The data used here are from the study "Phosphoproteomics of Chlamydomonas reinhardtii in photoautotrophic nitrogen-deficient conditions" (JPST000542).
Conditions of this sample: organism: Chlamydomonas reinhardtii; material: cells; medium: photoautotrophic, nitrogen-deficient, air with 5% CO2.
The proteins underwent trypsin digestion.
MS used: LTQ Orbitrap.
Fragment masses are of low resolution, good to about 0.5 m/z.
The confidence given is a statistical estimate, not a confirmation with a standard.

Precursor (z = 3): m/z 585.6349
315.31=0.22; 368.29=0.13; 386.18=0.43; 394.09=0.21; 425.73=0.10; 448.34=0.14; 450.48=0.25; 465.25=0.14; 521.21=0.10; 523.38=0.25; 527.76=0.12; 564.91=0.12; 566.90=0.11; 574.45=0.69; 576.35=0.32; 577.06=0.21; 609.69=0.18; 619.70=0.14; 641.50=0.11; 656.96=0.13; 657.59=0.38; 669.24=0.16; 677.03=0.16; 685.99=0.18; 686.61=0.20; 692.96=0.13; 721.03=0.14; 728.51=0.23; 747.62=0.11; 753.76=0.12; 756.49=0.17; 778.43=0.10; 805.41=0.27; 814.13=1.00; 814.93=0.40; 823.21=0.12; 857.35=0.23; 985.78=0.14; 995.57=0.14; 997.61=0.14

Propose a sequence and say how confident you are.
1. KDEKPATQEAAAEAPAK: 0.99

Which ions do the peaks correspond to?
315.31 y3, 386.18 y4, 657.59 y7, 728.51 y8, 857.35 y9, 756.49 y15++, 814.13 y16++, 669.24 b6, 721.03 b14++, 368.29 y4-H2O, 576.35 b11-H2O++

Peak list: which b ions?
b6 and b14.

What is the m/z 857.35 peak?
At m/z 857.35 the ion is y9, which denotes the last 9 residues (EAAAEAPAK), charge 1+.

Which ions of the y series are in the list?
y3, y4, y7, y8, y9, y15 and y16.